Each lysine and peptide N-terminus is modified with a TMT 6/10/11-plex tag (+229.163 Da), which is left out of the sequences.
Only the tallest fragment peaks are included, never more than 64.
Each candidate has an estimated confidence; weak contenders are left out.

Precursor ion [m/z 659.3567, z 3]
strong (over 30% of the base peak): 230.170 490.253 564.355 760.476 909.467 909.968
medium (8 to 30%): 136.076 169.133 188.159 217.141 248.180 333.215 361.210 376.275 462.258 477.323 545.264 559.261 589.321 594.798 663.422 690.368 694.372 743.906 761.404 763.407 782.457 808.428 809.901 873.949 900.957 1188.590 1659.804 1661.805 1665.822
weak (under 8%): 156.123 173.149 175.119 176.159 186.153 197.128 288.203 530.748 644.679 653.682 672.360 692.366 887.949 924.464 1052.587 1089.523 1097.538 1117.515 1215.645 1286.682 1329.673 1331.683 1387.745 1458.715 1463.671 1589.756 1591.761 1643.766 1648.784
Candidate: none found

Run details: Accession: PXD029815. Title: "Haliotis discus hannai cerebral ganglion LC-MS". Source organism: Haliotis discus hannai. Sample details: run type: fraction series; material: cerebral ganglion; time of day: 00:00 (group D) and 12:00 (group L) mixed in TMT set. Proteins were subjected to digestion with trypsin. MS2 spectra: HCD, acquired on LTQ FT.